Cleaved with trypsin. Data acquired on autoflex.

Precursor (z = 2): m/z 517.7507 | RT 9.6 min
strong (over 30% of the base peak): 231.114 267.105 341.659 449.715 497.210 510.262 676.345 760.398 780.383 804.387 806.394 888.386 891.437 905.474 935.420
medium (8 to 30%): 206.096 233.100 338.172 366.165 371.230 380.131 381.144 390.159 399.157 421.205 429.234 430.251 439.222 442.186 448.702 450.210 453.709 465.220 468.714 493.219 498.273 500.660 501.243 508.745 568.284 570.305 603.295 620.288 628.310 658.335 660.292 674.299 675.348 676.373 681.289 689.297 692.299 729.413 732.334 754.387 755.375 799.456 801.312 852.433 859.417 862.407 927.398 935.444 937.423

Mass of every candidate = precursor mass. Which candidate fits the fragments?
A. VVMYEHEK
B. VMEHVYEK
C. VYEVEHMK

Answer: B
Number of matched b and y ions: 2 for A, 8 for B and 3 for C.

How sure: confident
Assigned peaks:
b2: 231.11
y5^2: 338.17
y3-H2O: 421.21
y3: 439.22
b4: 497.21
prec-H2O^2: 508.75
y5: 675.35
y6: 804.39
b7: 888.39
y7: 935.42